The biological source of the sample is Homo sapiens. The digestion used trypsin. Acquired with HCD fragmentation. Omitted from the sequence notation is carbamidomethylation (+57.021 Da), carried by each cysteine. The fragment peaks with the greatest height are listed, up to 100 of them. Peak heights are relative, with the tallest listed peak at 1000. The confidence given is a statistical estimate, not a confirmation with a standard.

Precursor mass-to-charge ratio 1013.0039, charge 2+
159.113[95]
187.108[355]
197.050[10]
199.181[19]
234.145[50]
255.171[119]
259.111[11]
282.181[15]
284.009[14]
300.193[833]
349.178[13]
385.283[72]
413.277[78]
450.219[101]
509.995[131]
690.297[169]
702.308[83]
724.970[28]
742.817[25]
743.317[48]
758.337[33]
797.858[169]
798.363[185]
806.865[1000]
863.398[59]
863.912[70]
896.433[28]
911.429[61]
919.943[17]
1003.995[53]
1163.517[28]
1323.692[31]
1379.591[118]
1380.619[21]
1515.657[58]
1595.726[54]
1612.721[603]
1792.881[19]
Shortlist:
#1 SVLIPPTETNRDHDTDSK	good, 90%
PTMs: none; Calculated mass: 2023.9811 Da; Error: +6.0 ppm; Bonds covered: 8 of 17; Organism: Homo sapiens; Precursor neutral mass: 2023.993 Da
Fragment annotation:
ion	m/z
a2	159.113
b2	187.108
y2	234.145
b3-H2O	282.181
b3	300.193
y3	349.178
a4	385.283
b4	413.277
y4	450.219
y6	702.308
y13^2	758.337
y14-H2O^2	797.858
y14-H2O^2 isotope	798.363
y14^2	806.865
y15^2	863.398
b16^2	896.433
y16-NH3^2	911.429
y16^2	919.943
parent-H2O^2	1003.995
b12	1323.692
y13	1515.657
y14	1612.721